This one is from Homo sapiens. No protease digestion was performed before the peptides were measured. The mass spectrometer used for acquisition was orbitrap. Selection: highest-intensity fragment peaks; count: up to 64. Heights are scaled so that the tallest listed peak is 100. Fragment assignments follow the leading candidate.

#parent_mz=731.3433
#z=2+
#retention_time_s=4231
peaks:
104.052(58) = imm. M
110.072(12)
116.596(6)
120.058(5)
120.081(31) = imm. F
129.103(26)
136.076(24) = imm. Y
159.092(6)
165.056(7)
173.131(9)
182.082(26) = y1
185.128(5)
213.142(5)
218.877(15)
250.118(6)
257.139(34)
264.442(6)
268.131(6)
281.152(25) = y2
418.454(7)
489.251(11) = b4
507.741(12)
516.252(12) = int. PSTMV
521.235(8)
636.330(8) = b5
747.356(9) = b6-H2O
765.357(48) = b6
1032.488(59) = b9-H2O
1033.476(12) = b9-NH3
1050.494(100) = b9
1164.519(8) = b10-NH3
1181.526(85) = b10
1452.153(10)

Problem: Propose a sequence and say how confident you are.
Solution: KTMQFEPSTMVY (firm)

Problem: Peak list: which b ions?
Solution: b4, b5, b6, b9 and b10.